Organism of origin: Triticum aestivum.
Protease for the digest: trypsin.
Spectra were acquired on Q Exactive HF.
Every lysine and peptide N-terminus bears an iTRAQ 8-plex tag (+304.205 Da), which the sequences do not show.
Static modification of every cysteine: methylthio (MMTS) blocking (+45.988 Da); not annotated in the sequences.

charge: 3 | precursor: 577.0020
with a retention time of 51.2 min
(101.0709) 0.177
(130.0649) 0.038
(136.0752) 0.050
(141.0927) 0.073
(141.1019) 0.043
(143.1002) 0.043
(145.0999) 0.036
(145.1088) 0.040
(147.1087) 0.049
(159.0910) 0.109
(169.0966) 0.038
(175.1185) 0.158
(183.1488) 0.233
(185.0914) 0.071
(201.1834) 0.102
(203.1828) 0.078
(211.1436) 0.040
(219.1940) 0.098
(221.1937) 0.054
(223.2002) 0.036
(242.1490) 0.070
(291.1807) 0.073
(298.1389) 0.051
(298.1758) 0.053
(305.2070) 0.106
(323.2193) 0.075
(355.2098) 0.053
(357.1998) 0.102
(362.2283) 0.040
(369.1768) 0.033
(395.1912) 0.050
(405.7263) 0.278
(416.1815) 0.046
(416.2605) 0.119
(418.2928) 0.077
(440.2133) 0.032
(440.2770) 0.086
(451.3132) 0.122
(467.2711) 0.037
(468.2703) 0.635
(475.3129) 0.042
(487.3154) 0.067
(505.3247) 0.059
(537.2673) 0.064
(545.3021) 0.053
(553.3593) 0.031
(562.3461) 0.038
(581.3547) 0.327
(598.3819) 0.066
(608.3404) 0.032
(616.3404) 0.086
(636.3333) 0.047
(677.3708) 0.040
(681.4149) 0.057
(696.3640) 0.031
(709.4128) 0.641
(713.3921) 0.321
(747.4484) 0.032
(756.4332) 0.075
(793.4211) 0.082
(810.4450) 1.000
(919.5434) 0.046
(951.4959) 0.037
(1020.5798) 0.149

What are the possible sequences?
YLQPLPPAEAAVR
Confidence: very high

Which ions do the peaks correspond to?
101.0709: immonium Q
136.0752: immonium Y
141.1019: internal-PA-CO
169.0966: internal-PA
175.1185: y1
183.1488: internal-PL-CO
211.1436: internal-PL
242.1490: internal-LQ
298.1389: internal-PAE
357.1998: y7++
369.1768: internal-PAEA
395.1912: internal-PPAE
405.7263: y8++
416.2605: y4
440.2133: internal-PAEAA
440.2770: a1
468.2703: b1
537.2673: internal-PPAEAA
545.3021: y5
553.3593: a2
581.3547: b2
616.3404: y6
681.4149: a3
696.3640: y7-NH3
709.4128: b3
713.3921: y7
793.4211: y8-NH3
810.4450: y8
1020.5798: y10

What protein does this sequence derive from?
Oxygen-evolving enhancer protein 3, chloroplastic (CAMPLR22A2D_LOCUS2058, A0A9R1JFA6), residues 103 to 115; number of other genes with the same peptide: 4.

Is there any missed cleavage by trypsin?
Missed sites: 0.

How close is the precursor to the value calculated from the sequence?
The theoretical m/z is 577.0032, which gives an error of -2.0 ppm.

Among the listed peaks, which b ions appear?
b1, b2 and b3.